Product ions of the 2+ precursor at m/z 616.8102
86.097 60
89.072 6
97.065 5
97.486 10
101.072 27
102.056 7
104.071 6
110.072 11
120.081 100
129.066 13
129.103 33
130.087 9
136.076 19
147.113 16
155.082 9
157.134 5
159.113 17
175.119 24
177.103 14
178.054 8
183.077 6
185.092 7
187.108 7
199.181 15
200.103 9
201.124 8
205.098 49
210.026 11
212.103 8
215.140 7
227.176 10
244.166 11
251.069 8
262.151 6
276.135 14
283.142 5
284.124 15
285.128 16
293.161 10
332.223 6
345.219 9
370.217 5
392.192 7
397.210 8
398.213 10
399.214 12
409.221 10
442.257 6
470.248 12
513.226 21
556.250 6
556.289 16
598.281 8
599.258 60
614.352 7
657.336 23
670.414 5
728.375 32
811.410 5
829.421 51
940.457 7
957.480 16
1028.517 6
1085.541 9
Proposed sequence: FGAQTATFFSR
How sure: confident
Other contenders: none close
PTMs: none | Monoisotopic mass: 1231.5986 Da | Precursor mass error: +5.9 ppm | Intensity explained: 42% | Order not fixed by the main ion series: none
Peak identities: 101.072 (immonium Q), 120.081 (immonium F), 175.119 (y1), 177.103 (a2), 205.098 (b2), 262.151 (y2), 276.135 (b3), 392.192 (y3-NH3), 409.221 (y3), 556.289 (y4), 657.336 (y5), 728.375 (y6), 811.410 (y7-H2O), 829.421 (y7), 940.457 (y8-NH3), 957.480 (y8), 1028.517 (y9), 1085.541 (y10)

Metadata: Cleaved with trypsin. Which instrument and fragmentation? Q Exactive and HCD.